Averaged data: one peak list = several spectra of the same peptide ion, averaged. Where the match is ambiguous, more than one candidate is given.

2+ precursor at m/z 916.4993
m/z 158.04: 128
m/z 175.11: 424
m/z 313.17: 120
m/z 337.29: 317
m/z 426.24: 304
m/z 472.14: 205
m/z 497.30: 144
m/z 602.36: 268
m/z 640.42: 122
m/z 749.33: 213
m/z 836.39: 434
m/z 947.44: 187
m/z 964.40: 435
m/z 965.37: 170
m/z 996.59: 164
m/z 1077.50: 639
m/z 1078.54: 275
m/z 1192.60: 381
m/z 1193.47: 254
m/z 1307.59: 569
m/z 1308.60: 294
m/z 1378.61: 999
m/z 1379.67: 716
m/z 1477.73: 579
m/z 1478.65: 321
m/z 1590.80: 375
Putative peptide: KLLVADDLQSFGEQLR
Confidence: very high, 99%
PTMs: none
Calculated mass: 1830.9840 Da
Backbone bonds with an ion: 11 of 15
Peak assignments: y_1-NH3 158.04, y_1 175.11, b_3-H2O 337.29, a_5 497.30, y_5 602.36, b_6 640.42, y_6 749.33, y_7 836.39, y_8-NH3 947.44, y_8 964.40, y_8 iso1 965.37, b_9 996.59, y_9 1077.50, y_9 iso1 1078.54, y_10 1192.60, y_10 iso1 1193.47, y_11 1307.59, y_11 iso1 1308.60, y_12 1378.61, y_12 iso1 1379.67, y_13 1477.73, y_13 iso1 1478.65, y_14 1590.80

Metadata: The sample under study is from Zea mays. Fragment ions were generated by HCD. Low-resolution MS/MS; allow 0.5 m/z on fragment masses.